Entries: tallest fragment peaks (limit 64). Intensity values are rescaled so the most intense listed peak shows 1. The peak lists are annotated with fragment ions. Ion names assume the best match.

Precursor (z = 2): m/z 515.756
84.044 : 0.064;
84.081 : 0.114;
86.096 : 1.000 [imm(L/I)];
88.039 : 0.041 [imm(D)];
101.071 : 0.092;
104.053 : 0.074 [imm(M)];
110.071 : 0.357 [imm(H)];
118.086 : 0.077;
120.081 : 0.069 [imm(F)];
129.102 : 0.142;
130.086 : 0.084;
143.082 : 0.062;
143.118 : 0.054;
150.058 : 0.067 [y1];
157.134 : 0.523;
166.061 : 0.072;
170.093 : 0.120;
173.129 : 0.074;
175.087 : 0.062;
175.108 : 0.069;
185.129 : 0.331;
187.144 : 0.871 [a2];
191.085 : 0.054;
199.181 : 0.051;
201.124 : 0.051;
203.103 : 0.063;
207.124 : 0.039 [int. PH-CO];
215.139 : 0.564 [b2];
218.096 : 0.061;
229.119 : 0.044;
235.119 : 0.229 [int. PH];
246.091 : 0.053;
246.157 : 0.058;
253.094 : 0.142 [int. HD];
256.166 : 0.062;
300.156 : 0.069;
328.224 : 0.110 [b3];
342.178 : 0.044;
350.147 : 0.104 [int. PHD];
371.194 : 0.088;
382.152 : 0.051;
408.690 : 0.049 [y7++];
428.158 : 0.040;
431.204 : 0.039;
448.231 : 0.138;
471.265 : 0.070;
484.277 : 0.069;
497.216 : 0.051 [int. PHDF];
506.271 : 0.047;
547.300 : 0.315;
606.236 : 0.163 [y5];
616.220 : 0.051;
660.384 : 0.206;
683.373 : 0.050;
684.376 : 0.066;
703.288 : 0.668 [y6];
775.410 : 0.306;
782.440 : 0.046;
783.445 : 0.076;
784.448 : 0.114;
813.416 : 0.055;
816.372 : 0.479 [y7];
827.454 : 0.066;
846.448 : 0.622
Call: TLIPHDFGM
Probability correct: 98%
Elemental formula: C47H71N11O13S
Intensity explained: 50%
Bond coverage: 4 of 8
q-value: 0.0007
Source protein: Poly [ADP-ribose] polymerase 1 (PARP1, P09874)
Location: 738-746
Precursor neutral mass: 1029.497 Da

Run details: The sample was prepared from Homo sapiens. The sample: run type: fraction series; strain: SK-N-MC expressing HLA-A*02:01; material: cells; health: Ewing sarcoma; treatment: interferon gamma; dose: 100 IU/mL; time: 24 h; extract: HLA class I peptides (bb7.2 immunoprecipitation); fraction: 5. Keep in mind that nobody digested this sample with a protease before measuring it. Measured on Orbitrap Fusion (HCD).